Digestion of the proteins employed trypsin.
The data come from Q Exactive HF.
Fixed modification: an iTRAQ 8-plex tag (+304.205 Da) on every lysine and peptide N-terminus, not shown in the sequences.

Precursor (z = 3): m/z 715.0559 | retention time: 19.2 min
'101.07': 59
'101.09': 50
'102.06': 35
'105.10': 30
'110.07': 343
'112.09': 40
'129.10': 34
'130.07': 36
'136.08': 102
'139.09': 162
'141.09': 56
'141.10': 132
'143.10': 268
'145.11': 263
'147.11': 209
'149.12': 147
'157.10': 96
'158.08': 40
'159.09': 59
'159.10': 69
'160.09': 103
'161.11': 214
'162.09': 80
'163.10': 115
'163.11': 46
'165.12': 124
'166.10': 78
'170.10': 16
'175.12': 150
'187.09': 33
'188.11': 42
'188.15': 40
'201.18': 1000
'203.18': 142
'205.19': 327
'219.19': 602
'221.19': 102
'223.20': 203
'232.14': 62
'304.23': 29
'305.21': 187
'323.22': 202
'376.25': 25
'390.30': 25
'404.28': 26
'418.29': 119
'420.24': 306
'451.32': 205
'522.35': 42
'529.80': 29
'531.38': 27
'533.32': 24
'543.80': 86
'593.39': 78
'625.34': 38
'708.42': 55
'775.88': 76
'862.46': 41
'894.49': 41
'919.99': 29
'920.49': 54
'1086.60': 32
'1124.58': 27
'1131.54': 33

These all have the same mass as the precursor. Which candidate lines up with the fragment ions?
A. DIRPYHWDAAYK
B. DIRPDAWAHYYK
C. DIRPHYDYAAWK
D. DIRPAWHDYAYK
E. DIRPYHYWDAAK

Select E (DIRPYHYWDAAK).

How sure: very high, 99%
Fragment matches:
mz,ion
451.32,y1
522.35,y2
593.39,y3
708.42,y4
894.49,y5
862.46,y11 2+
420.24,b1
533.32,b2
1086.60,b6
543.80,b6 2+
625.34,b7 2+
775.88,b9 2+
110.07,immonium H
112.09,immonium R-NH3
136.08,immonium Y
159.09,immonium W
305.21,whole tag